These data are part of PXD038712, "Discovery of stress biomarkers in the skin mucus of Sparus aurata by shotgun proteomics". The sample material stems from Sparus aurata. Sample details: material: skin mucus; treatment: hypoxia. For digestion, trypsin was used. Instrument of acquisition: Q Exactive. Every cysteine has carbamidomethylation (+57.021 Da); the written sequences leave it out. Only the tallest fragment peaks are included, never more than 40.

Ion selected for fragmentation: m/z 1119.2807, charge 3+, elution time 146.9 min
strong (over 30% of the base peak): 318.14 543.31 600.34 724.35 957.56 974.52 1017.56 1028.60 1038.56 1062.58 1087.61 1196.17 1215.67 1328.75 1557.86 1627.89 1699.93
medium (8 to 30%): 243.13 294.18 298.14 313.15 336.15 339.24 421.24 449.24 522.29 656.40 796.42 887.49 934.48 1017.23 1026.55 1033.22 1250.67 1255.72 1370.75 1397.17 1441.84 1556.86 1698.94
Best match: LEPPVLDSDPLKPM[+15.9949]AGPVLDNLASTLLPEAVK (probable, 90%)
Formula: C151H251N35O48S
Monoisotopic mass: 3354.7996 Da
Error: +6.1 ppm
Matched intensity: 33%
Cleavages seen: 8 of 31
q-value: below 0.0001
Organism: Sparus aurata
Residues whose order the peaks leave open: L1-E2, P3-K12, P13-L19, N21-L22, S24-L26, P28-K32
Fragment ions:
243.13: b2
294.18: int PPV
298.14: int PEA
339.24: int PLK
522.29: int PPVLD
543.31: y5
656.40: y6
957.56: y9
1026.55: y20²⁺
1028.60: y10
1038.56: y30³⁺
1255.72: y12
1370.75: y13